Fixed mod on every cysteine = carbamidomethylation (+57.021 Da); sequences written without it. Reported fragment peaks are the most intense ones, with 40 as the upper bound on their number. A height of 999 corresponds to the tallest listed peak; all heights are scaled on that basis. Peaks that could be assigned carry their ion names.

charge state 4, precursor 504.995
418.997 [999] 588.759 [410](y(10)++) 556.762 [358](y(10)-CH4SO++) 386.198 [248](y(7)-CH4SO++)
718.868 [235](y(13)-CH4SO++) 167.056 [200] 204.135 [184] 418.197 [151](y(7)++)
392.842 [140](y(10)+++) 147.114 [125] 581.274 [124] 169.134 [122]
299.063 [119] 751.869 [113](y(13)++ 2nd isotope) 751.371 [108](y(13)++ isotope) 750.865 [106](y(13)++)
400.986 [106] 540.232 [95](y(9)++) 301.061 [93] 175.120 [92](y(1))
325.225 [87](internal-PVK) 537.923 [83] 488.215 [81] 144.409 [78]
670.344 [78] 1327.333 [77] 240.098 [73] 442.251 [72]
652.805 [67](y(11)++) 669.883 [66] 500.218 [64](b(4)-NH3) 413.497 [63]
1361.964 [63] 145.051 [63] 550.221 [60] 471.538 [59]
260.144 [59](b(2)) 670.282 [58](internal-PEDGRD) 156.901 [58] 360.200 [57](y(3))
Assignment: MKQEPVKPEDGRDM[+15.9949]ANR
ID confidence: high
Modifications: oxidation on M14; Intensity explained: 45%; Bonds covered: 8 of 16; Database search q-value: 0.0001; From protein: Ras homolog gene family, member Ab (LOC115583035, A0A671YL65); Order taken from the database: M1-K2, Q3-E4, P5-V6, E9-D10, G11-M14, A15-N16

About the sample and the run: Organism(s): Sparus aurata. Conditions of this sample: material: liver; trial: overcrowding; time: 54 days. Digestion protease: trypsin. The data come from Q Exactive.